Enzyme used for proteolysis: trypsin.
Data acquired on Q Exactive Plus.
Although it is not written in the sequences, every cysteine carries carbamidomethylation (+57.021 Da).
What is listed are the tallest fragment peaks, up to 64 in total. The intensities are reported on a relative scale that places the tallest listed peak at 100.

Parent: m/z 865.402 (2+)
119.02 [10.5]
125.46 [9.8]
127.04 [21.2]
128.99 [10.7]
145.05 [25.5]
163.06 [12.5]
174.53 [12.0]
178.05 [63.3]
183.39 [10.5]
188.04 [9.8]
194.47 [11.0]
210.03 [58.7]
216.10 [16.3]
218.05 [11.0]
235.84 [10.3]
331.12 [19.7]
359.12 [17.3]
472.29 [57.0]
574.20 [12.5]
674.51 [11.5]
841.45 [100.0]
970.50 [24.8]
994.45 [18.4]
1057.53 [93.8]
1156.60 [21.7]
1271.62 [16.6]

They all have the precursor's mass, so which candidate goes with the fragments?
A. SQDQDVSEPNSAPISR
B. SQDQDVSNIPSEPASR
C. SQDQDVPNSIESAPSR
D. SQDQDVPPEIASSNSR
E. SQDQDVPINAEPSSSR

Best fit: A
Matched b and y ions by option: 9 for A, 7 for B, 6 for C, 6 for D and 6 for E.

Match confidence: 99%
Fragment matches:
mz,ion
216.10,b2
331.12,b3
359.12,int. DQD
472.29,y4
574.20,b5
841.45,y8
970.50,y9
1057.53,y10
1156.60,y11
1271.62,y12